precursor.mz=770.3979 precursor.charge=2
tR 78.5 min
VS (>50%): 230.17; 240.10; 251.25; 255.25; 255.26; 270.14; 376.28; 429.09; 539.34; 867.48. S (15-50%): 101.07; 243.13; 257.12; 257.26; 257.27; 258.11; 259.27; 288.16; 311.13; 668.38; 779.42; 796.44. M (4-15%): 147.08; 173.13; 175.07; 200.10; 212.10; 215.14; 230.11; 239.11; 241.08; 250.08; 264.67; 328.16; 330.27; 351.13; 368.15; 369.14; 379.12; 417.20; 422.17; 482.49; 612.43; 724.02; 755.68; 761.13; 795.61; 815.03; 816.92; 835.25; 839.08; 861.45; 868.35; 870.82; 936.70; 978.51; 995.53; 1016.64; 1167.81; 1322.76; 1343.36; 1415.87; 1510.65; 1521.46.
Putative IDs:
  SSIEQQAQEYK[TMT6plex] - almost certain, 99%
Modifications: a TMT 6/10/11-plex tag on K11; Formula: C63[13C]4H107N16[15N]O24; Calculated mass: 1538.7779 Da; Precursor error: +2.1 ppm; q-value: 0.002; Precursor neutral mass: 1538.781 Da; Stretches of unproven order: none
Identified fragments: 101.07 (imm. Q) | 147.08 (a2+) | 175.07 (b2+) | 230.17 (tag ion) | 270.14 (b3-H2O+) | 288.16 (b3+) | 328.16 (internal QQA) | 376.28 (y1+) | 417.20 (b4+) | 539.34 (y2+) | 668.38 (y3+) | 779.42 (y4-NH3+) | 796.44 (y4+) | 867.48 (y5+) | 978.51 (y6-NH3+) | 995.53 (y6+)

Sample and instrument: The sample material stems from Cyprinodon variegatus. The proteins underwent trypsin digestion. Acquisition instrument: LTQ Orbitrap Elite.